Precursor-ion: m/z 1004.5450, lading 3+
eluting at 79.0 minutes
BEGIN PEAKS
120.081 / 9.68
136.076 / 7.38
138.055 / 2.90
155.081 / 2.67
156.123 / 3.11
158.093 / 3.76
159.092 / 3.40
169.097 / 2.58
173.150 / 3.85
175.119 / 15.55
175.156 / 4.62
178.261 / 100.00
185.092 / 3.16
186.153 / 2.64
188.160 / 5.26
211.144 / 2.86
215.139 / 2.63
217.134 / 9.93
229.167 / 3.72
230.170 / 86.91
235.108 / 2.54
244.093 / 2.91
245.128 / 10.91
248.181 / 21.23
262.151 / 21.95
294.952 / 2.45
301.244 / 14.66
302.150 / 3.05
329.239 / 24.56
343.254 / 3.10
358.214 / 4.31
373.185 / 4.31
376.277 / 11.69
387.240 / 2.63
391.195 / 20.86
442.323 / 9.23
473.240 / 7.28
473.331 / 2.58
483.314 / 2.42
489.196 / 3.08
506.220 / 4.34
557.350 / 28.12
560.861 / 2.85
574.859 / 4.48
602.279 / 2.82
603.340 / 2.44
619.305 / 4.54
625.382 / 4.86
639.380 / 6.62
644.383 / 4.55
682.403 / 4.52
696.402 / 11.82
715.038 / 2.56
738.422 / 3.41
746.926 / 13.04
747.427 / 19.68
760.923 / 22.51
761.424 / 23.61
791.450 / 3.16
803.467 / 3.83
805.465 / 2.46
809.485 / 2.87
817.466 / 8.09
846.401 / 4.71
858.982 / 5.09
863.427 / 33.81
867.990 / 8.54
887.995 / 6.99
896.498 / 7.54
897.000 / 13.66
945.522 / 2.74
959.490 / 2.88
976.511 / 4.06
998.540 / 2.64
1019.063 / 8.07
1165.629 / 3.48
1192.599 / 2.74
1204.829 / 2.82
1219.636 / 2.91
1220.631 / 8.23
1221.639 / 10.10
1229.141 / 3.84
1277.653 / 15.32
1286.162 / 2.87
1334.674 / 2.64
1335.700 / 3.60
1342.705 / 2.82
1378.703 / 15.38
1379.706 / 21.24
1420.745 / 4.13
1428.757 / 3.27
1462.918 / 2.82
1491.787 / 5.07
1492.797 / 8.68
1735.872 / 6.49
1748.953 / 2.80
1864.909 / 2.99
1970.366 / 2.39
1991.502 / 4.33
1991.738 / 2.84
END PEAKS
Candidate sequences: {"(+229.16)-VLDSFK(+229.16)ENEITGPFLPFLDESR": "firm, 99%"}
Calculated mass: 3010.6057 Da
Explained intensity: 64%
Cleavages seen: 19 of 21
Observed mass: 3010.613 Da
Residues whose order the peaks leave open: P13-F14, P16-F17
Fragment matches:
230.17: tag ion
863.43: y7
557.35: b3
329.24: b1
761.42: b9^2 isotope
760.92: b9^2
262.15: y2
1379.71: y12 isotope
391.20: y3
175.12: y1
1378.70: y12
1277.65: y11
301.24: a1
897.00: b12^2 isotope
696.40: b8^2
245.13: internal PF
1221.64: y10 isotope
217.13: internal PF-28
120.08: Imm-F
442.32: b2
1492.80: y13 isotope
867.99: b11^2
1220.63: y10
817.47: b10^2
896.50: b12^2
473.24: internal PFLD
888.00: b12-17^2
639.38: b7^2
858.98: b11-18^2
1491.79: y13
846.40: y7-17
644.38: b4
619.31: y5
574.86: b6^2
506.22: y4
373.19: y3-18
358.21: internal PFL
976.51: y8
158.09: y1-17
791.45: b5
489.20: y4-17
302.15: internal GPF
244.09: internal EN
1219.64: y19-17^2
959.49: y8-17
211.14: internal LP
602.28: y5-17
155.08: internal GP
998.54: precursor-18^3
215.14: internal IT
235.11: internal SF

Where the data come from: Derived from Cricetulus griseus. The sample: tmt channels: CHO-K1-IgG cells, CHL-YN-IgG cells, lung tissue (triplicates); fraction: 24. The protease used was trypsin. Spectra from Orbitrap Fusion Lumos, fragmentation method HCD.